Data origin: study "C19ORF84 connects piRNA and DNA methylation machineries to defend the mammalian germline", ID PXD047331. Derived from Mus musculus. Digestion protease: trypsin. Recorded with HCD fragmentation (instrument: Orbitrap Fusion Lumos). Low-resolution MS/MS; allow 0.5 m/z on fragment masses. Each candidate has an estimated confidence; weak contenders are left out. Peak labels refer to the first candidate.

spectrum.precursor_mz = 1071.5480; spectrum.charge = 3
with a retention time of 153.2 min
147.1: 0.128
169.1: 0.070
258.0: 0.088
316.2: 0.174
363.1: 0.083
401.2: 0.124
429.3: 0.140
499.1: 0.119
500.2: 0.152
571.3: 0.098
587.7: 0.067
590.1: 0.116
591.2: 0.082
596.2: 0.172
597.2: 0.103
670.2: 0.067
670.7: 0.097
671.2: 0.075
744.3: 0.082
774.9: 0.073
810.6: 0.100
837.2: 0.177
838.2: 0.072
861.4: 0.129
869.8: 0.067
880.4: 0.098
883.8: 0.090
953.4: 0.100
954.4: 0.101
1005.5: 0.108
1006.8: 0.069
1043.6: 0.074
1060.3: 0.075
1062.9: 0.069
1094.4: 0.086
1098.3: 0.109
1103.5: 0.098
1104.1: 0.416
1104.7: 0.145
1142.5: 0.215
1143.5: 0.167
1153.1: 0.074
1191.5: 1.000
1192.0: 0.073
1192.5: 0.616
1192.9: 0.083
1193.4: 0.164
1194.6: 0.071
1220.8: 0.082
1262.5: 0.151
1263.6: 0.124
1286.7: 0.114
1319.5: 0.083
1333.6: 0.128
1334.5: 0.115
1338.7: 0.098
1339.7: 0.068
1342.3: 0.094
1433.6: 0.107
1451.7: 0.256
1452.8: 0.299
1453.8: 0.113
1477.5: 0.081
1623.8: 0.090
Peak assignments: y1 147.1, y5 590.1, y7 837.2, y10 1094.4, y11 1191.5, y12 1262.5, y13 1333.6, b2 258.0, b5 499.1, b6 596.2, b9 861.4, b12 1142.5, b14 1338.7, b15 1451.7, b16++ 774.9, b17++ 810.6, b22++ 1060.3, a11 1043.6, y7 isotope 838.2, b12 isotope 1143.5, y12 isotope 1263.6, y13 isotope 1334.5, b14 isotope 1339.7
Shortlist:
1) QEPGSPPPAPLAPVLPAFLAAPGTVSC[+57.0215]PEC[+57.0215]GK (prob. 0.90)
Formula: C144H226N36O43S2; Calculated mass: 3211.6046 Da; Precursor mass error: +5.5 ppm; Protein: Zinc finger protein 444 (Zfp444, Q3TDV8); Species: Mus musculus; Measured neutral mass: 3211.622 Da; Order not shown by the fragments: Q1-E2, P3-S5, P7-A9, P10-A12, P13-V14, F18-L19, G23-V25, S26-C27, P28-G31